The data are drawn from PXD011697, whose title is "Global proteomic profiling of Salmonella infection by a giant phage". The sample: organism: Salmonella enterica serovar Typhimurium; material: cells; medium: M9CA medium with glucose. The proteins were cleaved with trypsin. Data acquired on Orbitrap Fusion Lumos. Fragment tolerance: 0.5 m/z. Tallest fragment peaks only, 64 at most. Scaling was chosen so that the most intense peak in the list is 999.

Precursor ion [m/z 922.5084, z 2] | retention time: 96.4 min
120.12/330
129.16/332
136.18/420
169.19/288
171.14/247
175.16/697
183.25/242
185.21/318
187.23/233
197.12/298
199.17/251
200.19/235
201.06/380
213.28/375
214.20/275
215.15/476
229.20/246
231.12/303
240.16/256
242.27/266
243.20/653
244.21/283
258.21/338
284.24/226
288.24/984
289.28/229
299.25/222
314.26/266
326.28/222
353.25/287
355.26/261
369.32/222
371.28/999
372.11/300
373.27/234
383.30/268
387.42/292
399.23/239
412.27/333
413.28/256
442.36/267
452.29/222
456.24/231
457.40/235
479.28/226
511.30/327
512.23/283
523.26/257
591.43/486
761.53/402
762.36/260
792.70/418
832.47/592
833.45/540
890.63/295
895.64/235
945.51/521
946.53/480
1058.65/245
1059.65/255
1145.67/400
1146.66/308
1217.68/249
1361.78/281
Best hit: IEQLGSASLLAGLTSDIR [99%]
Chemical formula: C79H138N22O28
Backbone bonds with an ion: 10 of 17
Order not shown by the fragments: I1-E2, L4-A7, G12-L13, T14-D16
Peaks accounted for:
175.16,y1
215.15,a2
243.20,b2
288.24,y2
353.25,b3-H2O
371.28,b3
372.11,b3 M+1
456.24,a4
523.26,b5-H2O
591.43,y5
761.53,y7
832.47,y8
945.51,y9
1058.65,y10
1145.67,y11
1146.66,y11 M+1